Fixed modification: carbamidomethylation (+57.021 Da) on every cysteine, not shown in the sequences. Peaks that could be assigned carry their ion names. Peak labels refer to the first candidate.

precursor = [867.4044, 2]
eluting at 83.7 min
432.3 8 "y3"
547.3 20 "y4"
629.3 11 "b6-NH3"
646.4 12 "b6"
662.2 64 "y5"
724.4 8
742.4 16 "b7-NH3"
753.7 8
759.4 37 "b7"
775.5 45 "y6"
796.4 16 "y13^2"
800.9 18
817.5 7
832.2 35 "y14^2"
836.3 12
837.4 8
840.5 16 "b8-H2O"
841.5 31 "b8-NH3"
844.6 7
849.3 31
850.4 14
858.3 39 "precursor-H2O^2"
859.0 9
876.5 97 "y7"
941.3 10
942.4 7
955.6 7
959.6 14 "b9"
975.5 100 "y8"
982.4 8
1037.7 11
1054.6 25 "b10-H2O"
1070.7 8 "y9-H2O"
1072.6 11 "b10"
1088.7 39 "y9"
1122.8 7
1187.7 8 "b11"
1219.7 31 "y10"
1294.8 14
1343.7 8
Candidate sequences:
  AAENEMIVTLDDQER: 99%
Molecular formula: C70H116N20O29S
Error: +0.3 ppm
Cleavages seen: 10 of 14
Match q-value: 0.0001
Taxon: Bacillus subtilis
Residues the ladder does not order: E3-E5, Q13-R15

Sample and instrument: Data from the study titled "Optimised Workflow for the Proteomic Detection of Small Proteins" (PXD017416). The sample was prepared from Bacillus subtilis subsp. subtilis str. 168. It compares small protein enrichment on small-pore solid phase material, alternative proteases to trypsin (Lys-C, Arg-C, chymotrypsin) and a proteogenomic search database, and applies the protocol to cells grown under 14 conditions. Conditions of this sample: strain: 168 trp+; material: cells; extract: trypsin digest; method: LTQ Orbitrap Elite, CID. Proteins were digested with trypsin. Fragmentation method: CID. Fragment masses are of low resolution, good to about 0.5 m/z.